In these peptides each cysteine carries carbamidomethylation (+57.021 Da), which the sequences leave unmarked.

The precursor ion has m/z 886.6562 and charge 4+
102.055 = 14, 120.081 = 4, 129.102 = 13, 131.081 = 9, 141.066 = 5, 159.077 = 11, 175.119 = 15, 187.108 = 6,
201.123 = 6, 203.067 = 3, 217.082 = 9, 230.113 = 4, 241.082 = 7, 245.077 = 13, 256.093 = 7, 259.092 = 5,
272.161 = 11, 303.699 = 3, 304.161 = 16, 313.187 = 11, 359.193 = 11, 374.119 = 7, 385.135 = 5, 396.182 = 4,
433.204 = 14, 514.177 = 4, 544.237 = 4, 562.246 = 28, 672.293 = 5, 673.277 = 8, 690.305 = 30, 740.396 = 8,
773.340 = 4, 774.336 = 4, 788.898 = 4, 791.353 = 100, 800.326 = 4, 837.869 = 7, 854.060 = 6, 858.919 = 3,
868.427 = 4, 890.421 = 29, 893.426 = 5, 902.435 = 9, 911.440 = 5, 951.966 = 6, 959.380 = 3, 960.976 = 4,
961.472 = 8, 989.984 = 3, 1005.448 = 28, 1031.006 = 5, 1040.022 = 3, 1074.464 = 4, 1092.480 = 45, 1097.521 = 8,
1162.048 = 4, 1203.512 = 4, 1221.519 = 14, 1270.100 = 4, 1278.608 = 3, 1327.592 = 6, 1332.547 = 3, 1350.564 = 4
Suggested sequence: SALSPSKS[Phospho]PAKLNQSGTSVGTDEESDVTQEEER
Probability: 50%
Also possible: SALSPSKSPAKLNQS[Phospho]GTSVGTDEESDVTQEEER, probability 15%; SALSPS[Phospho]KSPAKLNQSGTSVGTDEESDVTQEEER, probability 15%; SALSPSKSPAKLNQSGTS[Phospho]VGTDEESDVTQEEER, probability 5%
Peak labels for the first candidate: 102.055 = imm. E | 131.081 = a2 | 141.066 = b2-H2O | 159.077 = b2 | 175.119 = y1 | 187.108 = internal SV | 201.123 = internal LS | 203.067 = internal SD | 217.082 = internal TD | 230.113 = internal TQ | 241.082 = internal EE-H2O | 245.077 = internal DE | 259.092 = internal EE | 272.161 = b3 | 304.161 = y2 | 313.187 = internal PSK | 359.193 = b4 | 374.119 = internal DEE | 396.182 = y6^2+ | 433.204 = y3 | 544.237 = y4-H2O | 562.246 = y4 | 672.293 = y5-H2O | 673.277 = y5-NH3 | 690.305 = y5 | 740.396 = b8-H3PO4 | 773.340 = y6-H2O | 791.353 = y6 | 858.919 = b17-H2O^2+ | 890.421 = y7 | 902.435 = b18-H2O^2+ | 911.440 = b18^2+ | 951.966 = b19-H2O^2+ | 960.976 = b19^2+ | 961.472 = b19^2+ M+1 | 1005.448 = y8 | 1031.006 = b21-H2O^2+ | 1074.464 = y9-H2O | 1092.480 = y9 | 1097.521 = b22^2+ | 1162.048 = b23^2+ | 1203.512 = y10-H2O | 1221.519 = y10 | 1278.608 = b26-H3PO4^2+ | 1327.592 = b26^2+ | 1332.547 = y11-H2O | 1350.564 = y11

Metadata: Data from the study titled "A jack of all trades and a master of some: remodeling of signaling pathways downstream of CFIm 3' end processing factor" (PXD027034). The sample analysed here came from Homo sapiens. The sample: material: cultured cells (cell line). The instrument used was Q Exactive HF.